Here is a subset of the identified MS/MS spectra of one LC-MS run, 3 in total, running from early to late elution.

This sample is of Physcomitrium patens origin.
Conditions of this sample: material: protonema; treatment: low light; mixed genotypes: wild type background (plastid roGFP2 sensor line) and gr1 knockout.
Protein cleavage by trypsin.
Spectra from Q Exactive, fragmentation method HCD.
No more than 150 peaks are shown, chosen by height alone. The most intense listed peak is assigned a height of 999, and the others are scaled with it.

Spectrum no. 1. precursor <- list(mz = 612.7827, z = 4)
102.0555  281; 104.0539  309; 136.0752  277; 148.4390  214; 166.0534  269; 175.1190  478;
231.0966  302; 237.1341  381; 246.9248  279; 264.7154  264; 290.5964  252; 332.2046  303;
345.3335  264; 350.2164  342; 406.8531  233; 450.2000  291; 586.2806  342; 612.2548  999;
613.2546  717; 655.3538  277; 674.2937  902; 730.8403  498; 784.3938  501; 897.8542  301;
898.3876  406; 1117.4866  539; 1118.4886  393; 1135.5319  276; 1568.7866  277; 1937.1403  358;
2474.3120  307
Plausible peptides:
#1 KGDIGDENSALTESDMEETLHR as its M+1 isotope (fairly high)
Cleavages seen: 7 of 21 | Order taken from the database: K1-D6, E7-A10, T12-E13, S14-M16, E18-H21
Fragment ions:
y11^2: 674.29
y9: 1117.49
y6: 784.39
y12^2: 730.84
y1: 175.12
b9-18: 898.39
y9 iso1: 1118.49
b6: 586.28
imm. M: 104.05
internal TE: 231.10
imm. E: 102.06
y5: 655.35

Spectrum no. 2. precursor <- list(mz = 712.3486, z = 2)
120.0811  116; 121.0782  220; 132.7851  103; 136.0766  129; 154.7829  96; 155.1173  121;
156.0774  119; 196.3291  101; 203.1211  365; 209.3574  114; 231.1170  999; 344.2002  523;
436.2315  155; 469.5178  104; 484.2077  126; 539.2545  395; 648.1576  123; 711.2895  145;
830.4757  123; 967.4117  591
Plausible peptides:
#1 VMLLPESDPNATH (fairly high)
Cleavages seen: 5 of 12 | Cleavage: one end was not made by the enzyme | Order taken from the database: V1-M2, P5-D8, P9-T12
Fragment ions:
b2: 231.12
y9: 967.41
b3: 344.20
y5: 539.25
a2: 203.12
y9^2: 484.21
y1: 156.08

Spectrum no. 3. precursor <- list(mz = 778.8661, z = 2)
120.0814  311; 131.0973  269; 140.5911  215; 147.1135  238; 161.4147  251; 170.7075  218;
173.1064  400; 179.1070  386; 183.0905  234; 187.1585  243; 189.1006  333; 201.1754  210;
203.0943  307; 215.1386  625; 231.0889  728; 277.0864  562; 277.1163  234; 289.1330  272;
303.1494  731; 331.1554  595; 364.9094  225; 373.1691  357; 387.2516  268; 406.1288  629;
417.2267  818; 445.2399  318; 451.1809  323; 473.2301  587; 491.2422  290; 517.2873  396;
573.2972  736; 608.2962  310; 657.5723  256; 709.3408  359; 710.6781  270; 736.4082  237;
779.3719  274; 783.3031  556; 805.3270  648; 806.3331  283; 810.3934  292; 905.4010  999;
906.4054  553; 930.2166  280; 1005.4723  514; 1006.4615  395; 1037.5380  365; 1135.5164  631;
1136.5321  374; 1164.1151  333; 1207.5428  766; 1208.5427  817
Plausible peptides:
#1 M[Oxidation]EEINLTTAADGFK as its M+1 isotope (fairly high)
Cleavages seen: 7 of 13 | Order taken from the database: M1-E2, N5-L6, A9-F13
Fragment ions:
b3: 406.13
b2: 277.09
y10: 1037.54
y7: 709.34
imm. F: 120.08
y6: 608.30
y8: 810.39
y1: 147.11